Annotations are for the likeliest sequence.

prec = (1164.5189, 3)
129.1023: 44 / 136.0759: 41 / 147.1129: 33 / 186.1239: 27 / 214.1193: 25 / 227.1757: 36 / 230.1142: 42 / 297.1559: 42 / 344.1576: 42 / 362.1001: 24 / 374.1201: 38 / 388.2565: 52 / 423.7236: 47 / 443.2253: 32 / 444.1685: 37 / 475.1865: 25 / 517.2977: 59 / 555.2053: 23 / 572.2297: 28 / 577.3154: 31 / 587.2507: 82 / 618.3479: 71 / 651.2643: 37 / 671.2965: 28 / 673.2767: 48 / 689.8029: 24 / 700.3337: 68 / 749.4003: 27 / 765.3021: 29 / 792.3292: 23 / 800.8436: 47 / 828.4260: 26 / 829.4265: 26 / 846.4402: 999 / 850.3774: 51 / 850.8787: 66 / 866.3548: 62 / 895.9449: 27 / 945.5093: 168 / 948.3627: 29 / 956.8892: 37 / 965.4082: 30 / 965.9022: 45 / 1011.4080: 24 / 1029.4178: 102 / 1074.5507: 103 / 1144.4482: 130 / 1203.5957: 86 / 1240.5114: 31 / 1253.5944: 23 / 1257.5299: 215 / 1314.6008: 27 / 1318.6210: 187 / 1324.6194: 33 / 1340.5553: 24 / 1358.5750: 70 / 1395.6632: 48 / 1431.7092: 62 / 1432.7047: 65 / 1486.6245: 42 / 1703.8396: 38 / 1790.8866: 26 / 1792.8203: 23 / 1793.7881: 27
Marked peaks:
129.10,y1-H2O
136.08,immonium Y
147.11,y1
186.12,internal-NV-CO
214.12,internal-NV
230.11,internal-TQ
344.16,internal-TQN
362.10,internal-DDM
374.12,internal-DEE
388.26,y3
423.72,y7²⁺
443.23,internal-TQNV
475.19,internal-DDML
517.30,y4
587.25,internal-PMTEQ
618.35,y5
651.26,b5
700.33,internal-PMTEQI
765.30,b6
792.33,b13-NH3²⁺
800.84,b13²⁺
828.43,y7-H2O
829.43,y7-H2O+i
846.44,y7
850.38,b14²⁺
850.88,b14²⁺+i
866.35,b7
945.51,y8
956.89,b16-NH3²⁺
965.41,b16²⁺
965.90,b16²⁺+i
1011.41,b8-H2O
1029.42,b8
1074.55,y9
1144.45,b9
1203.60,y10
1240.51,b10-NH3
1257.53,b10
1318.62,y11
1340.56,b11-H2O
1358.58,b11
1431.71,y12
1432.70,y12+i
1486.62,b12
Top hit: KYDEDNTYDITQNVDDMLDEEVPMTEQIK (prob. 0.99)
Modified residues: none | Precursor error: +2.0 ppm | Bonds covered: 21 of 28 | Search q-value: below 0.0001 | From protein: TonB family protein (Celly_1880, F0RCK6) | Species: Cellulophaga lytica | Observed mass: 3490.535 Da

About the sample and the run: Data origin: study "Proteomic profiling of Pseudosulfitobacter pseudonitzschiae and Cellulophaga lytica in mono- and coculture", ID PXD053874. Species in the dataset: Cellulophaga lytica and Pseudosulfitobacter pseudonitzschiae. Conditions of this sample: material: cells from agar colonies; medium: RMAR agar (1.2% agar). enzyme=trypsin. These are HCD spectra acquired on Orbitrap Exploris 480.